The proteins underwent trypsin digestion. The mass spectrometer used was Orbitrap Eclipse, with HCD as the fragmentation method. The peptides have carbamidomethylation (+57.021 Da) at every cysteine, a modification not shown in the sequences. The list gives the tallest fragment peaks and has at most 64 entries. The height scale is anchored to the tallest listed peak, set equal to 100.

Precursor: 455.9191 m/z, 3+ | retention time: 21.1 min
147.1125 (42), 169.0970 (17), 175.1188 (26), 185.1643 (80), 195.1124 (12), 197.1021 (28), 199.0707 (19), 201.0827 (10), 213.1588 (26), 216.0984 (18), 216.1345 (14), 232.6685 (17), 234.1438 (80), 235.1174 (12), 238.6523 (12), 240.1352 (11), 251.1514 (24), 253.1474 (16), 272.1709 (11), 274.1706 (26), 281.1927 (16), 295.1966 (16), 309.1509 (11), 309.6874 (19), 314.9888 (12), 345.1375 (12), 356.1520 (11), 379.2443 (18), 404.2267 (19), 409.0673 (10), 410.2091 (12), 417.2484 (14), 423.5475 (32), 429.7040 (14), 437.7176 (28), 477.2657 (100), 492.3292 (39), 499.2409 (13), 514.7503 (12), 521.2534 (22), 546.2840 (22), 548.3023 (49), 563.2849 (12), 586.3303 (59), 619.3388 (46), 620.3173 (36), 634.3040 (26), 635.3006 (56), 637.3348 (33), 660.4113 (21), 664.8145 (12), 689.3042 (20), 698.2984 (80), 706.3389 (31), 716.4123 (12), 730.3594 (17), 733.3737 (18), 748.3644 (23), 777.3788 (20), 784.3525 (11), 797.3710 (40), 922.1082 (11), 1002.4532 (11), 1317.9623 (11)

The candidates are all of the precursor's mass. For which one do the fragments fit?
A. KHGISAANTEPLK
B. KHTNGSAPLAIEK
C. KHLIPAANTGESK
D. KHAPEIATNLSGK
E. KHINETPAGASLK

Choice C (KHLIPAANTGESK). Matched b and y fragment ions: 2 for A, 2 for B, 12 for C, 3 for D and 3 for E.

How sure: very strong
Labelled peaks:
| m/z | ion |
|---|---|
| 147.1125 | y_1 |
| 216.1345 | y_2-H2O |
| 234.1438 | y_2 |
| 240.1352 | internal-PAA |
| 295.1966 | b_5++ |
| 309.1509 | y_6-H2O++ |
| 379.2443 | b_3 |
| 437.7176 | y_9++ |
| 492.3292 | b_4 |
| 521.2534 | y_5 |
| 619.3388 | y_12++ |
| 635.3006 | y_6 |
| 660.4113 | b_6 |
| 689.3042 | y_7-NH3 |
| 706.3389 | y_7 |
| 777.3788 | y_8 |